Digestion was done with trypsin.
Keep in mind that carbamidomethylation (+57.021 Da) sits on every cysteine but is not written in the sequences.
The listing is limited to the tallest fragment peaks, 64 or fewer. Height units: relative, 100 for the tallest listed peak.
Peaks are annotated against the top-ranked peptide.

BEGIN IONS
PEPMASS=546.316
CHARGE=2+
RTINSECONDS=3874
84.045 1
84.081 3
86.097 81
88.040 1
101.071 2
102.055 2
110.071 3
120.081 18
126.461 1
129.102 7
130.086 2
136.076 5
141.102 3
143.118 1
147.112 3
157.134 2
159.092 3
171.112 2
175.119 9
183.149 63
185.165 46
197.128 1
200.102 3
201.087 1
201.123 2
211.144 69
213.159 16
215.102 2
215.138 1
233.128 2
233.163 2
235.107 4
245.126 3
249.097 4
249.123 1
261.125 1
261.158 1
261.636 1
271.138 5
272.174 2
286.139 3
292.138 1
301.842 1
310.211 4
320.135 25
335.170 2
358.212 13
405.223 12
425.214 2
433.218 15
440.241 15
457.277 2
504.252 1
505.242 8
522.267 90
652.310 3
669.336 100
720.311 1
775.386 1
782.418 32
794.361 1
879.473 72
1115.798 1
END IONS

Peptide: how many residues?
Peptide length = 9 residues.

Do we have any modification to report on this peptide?
Modifications to report: none.

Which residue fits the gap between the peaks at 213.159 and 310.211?
gap=97.052; residue=proline (P); residue mass=97.053

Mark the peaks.
y5 (669.336), y4 (522.267), immonium L/I (86.097), y7 (879.473), internal LP (211.144), internal LP-CO (183.149), a2 (185.165), y6 (782.418), immonium F (120.081), b2 (213.159), y7^2 (440.241), internal PLF (358.212), y1 (175.119), y4-NH3 (505.242), immonium Y (136.076), b3 (310.211), y5-NH3 (652.310), y2-NH3 (245.126), y3 (425.214), y5^2 (335.170), internal LF-CO (233.163), internal PY-CO (233.128), internal LF (261.158), internal PY (261.125), y4-H2O (504.252), y4^2 (261.636)

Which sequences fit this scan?
VLPLFPYSR - firm, 99%

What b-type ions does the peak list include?
b2 and b3.

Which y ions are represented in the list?
y1, y3, y4, y5, y6 and y7.